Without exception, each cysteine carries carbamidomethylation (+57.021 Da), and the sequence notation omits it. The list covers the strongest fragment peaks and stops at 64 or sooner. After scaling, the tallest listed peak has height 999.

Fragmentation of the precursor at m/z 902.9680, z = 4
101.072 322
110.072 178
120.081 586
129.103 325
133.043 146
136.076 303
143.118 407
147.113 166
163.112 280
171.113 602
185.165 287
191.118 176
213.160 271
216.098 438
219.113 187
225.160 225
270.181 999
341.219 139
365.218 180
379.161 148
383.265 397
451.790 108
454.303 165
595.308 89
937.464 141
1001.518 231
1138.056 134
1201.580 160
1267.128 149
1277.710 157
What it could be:
- GLVLVAFSQYLQQCPFEDHVKLVNEVTEFAK	90%
PTMs: only the fixed ones
Molecular formula: C166H254N40O48S
Theoretical neutral mass: 3607.8385 Da
Mass error: +1.2 ppm
Explained intensity: 83%
Bond coverage: 9 of 30
Taxon: Equus caballus
Measured neutral mass: 3607.843 Da
Order not shown by the fragments: G1-L2, V5-C14, P15-V20, K21-V23, N24-V26, T27-E28, F29-A30
Peak labels:
* 147.113 = y1 +K
* 365.218 = y3 +FA
* 595.308 = y5 +TE
* 937.464 = y8 +NEV
* 1277.710 = y11 +KLV
* 1001.518 = y17^2
* 171.113 = b2 +GL
* 270.181 = b3 +V
* 383.265 = b4 +L
* 129.103 = y1-18
* 143.118 = a2
* 185.165 = int LV-28
* 191.118 = int AF-28
* 213.160 = int LV
* 216.098 = int SQ
* 219.113 = int AF
* 379.161 = int SQY
* 101.072 = imm Q
* 110.072 = imm H
* 120.081 = imm F
* 133.043 = imm C(cam)
* 136.076 = imm Y

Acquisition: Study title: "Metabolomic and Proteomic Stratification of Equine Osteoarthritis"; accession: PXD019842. Material from Equus caballus was analysed. Synovial fluid from horses with varying osteoarthritis severity was analysed by label-free proteomics, both native and after ProteoMiner depletion. The study aims to find protein markers that stratify osteoarthritis severity. Sample conditions: material: synovial fluid; extract: native (no depletion). The protease used was trypsin. Acquisition was done on Q Exactive.